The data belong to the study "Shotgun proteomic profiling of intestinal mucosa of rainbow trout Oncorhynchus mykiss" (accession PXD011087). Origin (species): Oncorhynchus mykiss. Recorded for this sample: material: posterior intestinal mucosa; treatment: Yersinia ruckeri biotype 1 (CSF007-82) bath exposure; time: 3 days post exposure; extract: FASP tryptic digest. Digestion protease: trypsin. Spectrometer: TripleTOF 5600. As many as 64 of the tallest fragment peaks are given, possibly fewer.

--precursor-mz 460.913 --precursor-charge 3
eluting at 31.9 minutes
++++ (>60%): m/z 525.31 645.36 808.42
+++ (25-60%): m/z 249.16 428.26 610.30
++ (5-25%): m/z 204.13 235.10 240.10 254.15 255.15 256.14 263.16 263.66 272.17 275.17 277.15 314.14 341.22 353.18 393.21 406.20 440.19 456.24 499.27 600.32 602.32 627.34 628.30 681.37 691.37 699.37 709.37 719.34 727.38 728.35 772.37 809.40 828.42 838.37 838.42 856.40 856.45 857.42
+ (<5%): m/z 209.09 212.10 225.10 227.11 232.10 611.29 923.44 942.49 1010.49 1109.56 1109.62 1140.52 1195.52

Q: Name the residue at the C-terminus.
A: R, arginine.

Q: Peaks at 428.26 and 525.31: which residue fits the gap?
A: The difference is 97.05, which corresponds to proline (P), residue mass 97.05.

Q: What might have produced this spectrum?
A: {"EGDRVAVEPGVPR": "99%"}

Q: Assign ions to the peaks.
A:
  254.15 int PGV
  255.15 y2-NH3
  263.16 y5²⁺
  272.17 y2
  428.26 y4
  440.19 b4-H2O
  525.31 y5
  610.30 b6-H2O
  628.30 b6
  727.38 b7
  828.42 a8
  856.40 b8
  1010.49 b10
  1109.56 b11

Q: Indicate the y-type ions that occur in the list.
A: y2, y4 and y5.

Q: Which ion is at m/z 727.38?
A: m/z 727.38 corresponds to b7, i.e. the first 7 residues (EGDRVAV), charge 1+.

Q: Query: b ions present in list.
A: b6, b7, b8, b10 and b11.